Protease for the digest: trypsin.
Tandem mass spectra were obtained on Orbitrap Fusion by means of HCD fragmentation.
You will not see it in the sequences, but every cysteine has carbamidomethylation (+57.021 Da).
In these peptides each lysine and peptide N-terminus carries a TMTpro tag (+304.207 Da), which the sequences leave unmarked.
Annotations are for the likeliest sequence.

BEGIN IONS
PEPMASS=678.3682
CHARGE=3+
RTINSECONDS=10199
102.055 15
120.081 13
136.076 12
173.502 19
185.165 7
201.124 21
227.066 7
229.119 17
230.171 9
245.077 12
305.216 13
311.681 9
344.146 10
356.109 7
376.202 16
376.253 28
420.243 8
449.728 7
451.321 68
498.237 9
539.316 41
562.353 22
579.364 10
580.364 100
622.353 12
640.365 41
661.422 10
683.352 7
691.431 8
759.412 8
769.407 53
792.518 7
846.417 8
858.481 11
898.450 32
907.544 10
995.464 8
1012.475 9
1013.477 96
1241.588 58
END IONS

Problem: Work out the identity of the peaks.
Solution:
451.321  y1
580.364  y2
792.518  y4
907.544  y5
376.253  b1
539.316  b2
640.365  b3
769.407  b4
898.450  b5
1013.477  b6
1241.588  b8
562.353  y2-H2O
661.422  y3-H2O
622.353  b3-H2O
995.464  b6-H2O
201.124  int(DL-CO)
227.066  int(ED-H2O)
229.119  int(DL)
245.077  int(ED)
344.146  int(DLD)
102.055  E immonium
136.076  Y immonium
305.216  whole tag

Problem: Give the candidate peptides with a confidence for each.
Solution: AYTEEDLDLVEK (near certain)

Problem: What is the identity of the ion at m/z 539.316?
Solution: m/z 539.316 corresponds to b2, i.e. the first 2 residues (AY), charge 1+.

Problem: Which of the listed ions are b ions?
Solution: b1, b2, b3, b4, b5, b6 and b8.